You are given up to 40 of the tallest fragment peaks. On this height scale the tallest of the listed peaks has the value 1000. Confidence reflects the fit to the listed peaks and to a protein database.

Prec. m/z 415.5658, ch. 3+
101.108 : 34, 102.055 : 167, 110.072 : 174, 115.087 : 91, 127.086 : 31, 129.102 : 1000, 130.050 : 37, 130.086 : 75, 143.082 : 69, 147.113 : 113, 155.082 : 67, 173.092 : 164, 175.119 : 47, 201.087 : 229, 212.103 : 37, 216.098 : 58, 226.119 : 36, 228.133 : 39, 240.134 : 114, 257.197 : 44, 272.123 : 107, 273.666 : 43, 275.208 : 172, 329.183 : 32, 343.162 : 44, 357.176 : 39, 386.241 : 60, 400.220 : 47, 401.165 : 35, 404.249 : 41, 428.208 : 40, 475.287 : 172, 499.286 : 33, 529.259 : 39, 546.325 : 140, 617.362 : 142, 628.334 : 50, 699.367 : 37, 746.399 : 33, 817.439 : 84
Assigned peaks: 147.113 -> y1 +K, 275.208 -> y2 +K, 404.249 -> y3 +E, 475.287 -> y4 +A, 546.325 -> y5 +A, 273.666 -> y5²⁺, 617.362 -> y6 +A, 746.399 -> y7 +E, 817.439 -> y8 +A, 499.286 -> b5, 628.334 -> b6 +E, 699.367 -> b7 +A, 129.102 -> y1-H2O, 130.086 -> y1-NH3, 257.197 -> y2-H2O, 386.241 -> y3-H2O, 400.220 -> y8-H2O²⁺, 272.123 -> internal AEA, 329.183 -> internal KAE, 343.162 -> internal AEAA, 401.165 -> internal AEAE, 101.108 -> imm. K, 102.055 -> imm. E
Candidate peptides:
1) VKAEAEAAAEKK	99%
Modifications: none | Explained intensity: 67% | Backbone bonds with an ion: 8 of 11 | Protein: Uncharacterized protein (NCU06915, Q7S3D8) | Residues: 140-151 | Species: Neurospora crassa | Residues whose order the peaks leave open: V1-E4

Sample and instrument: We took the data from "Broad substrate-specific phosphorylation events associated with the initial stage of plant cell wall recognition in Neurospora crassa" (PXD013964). The sample was obtained from Neurospora crassa. Sample conditions: strain: FGSC 2489; genotype: wild type; medium: Vogel's salts, pre-grown on 2% sucrose; treatment: glucomannodextrins; dose: 2 mM; time: 2 minute. Enzyme used for proteolysis: trypsin. MS instrument: Q Exactive.